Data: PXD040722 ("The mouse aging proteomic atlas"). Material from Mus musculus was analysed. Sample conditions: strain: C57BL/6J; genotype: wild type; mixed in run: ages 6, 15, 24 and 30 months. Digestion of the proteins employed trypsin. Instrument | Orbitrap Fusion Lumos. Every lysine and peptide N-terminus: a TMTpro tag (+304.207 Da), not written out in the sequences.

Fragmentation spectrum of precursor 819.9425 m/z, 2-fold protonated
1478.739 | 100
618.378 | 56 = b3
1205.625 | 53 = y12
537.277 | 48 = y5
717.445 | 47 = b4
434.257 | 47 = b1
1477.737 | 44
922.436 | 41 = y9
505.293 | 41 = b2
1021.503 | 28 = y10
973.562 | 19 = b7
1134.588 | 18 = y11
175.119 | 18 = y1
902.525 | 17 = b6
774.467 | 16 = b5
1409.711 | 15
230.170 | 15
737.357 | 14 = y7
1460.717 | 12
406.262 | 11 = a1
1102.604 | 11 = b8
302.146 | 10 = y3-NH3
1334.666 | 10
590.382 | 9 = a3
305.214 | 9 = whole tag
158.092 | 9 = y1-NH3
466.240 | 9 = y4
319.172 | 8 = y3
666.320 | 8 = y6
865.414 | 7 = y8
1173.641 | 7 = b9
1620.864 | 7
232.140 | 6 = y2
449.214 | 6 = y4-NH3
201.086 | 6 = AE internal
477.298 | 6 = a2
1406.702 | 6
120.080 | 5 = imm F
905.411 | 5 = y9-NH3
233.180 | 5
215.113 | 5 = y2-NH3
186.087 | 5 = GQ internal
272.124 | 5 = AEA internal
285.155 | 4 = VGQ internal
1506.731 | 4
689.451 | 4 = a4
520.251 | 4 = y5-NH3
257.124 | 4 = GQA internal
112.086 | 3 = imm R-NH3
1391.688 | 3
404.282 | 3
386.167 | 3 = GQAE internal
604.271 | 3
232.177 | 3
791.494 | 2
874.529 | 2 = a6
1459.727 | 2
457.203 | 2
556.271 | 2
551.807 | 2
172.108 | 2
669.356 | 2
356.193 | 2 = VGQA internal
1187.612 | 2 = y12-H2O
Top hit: EALVGQAEAFSGR
Conf.: firm, 99%
Molecular formula: C65[13C]7H116N18[15N]2O23
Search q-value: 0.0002
Protein: Cytochrome P450 2B10 (Cyp2b10, P12791)
Stretches of unproven order: none